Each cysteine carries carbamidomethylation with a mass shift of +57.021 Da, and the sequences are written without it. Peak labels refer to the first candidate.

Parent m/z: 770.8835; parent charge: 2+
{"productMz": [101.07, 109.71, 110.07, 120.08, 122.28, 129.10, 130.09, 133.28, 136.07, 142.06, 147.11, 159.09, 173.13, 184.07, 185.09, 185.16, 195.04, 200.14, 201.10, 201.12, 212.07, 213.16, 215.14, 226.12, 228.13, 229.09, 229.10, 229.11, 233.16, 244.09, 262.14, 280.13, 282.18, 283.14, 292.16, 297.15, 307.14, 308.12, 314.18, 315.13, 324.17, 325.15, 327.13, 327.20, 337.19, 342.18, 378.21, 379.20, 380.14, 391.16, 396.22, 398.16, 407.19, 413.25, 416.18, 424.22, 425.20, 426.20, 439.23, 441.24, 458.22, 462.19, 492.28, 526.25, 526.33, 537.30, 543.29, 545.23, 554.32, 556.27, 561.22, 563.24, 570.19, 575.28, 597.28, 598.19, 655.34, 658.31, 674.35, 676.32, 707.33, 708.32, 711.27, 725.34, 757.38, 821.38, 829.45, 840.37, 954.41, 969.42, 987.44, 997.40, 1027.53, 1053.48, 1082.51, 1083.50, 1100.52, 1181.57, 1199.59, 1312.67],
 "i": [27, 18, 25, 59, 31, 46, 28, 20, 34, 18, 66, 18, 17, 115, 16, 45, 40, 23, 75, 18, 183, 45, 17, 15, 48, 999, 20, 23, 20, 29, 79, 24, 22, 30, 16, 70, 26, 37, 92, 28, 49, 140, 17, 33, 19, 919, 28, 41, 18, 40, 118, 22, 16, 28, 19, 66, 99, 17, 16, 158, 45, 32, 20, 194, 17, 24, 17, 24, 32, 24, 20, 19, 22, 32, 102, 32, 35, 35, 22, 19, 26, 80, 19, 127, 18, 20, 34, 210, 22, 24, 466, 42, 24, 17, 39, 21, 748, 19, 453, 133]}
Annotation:
  147.11 y1
  262.14 y2
  425.20 y3
  526.25 y4
  597.28 y5
  725.34 y6
  840.37 y7
  987.44 y8
  1100.52 y9
  1199.59 y10
  1312.67 y11
  229.09 b2
  342.18 b3
  441.24 b4
  554.32 b5
  129.10 y1-H2O
  130.09 y1-NH3
  407.19 y3-H2O
  707.33 y6-H2O
  708.32 y6-NH3
  969.42 y8-H2O
  1082.51 y9-H2O
  1083.50 y9-NH3
  1181.57 y10-H2O
  212.07 b2-NH3
  324.17 b3-H2O
  325.15 b3-NH3
  424.22 b4-NH3
  537.30 b5-NH3
  201.10 a2
  314.18 a3
  413.25 a4
  526.33 a5
  185.16 internal LV-CO
  200.14 internal NL-CO
  213.16 internal LV
  228.13 internal NL
  244.09 internal DQ
  315.13 internal DQA
  327.20 internal NLV
  380.14 internal TYD
  391.16 internal FDQ
  416.18 internal DQAT
  462.19 internal FDQA
  101.07 imm Q
  120.08 imm F
  136.07 imm Y
Suggested sequence: NNLVLFDQATYDK
Posterior probability: 99%
Chemical formula: C69H105N17O23
Calculated mass: 1539.7569 Da
Bonds covered: 11 of 12
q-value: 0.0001
Precursor neutral mass: 1539.752 Da
Peptide ends: one end was not made by the enzyme
Residues whose order the peaks leave open: none

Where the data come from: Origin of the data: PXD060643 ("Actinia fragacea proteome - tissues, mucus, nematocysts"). Source organism: Actinia fragacea. The sample: extract: SDT buffer protein extract, trypsin digest. Protease used: trypsin. Precursors were fragmented using HCD; instrument: Q Exactive HF.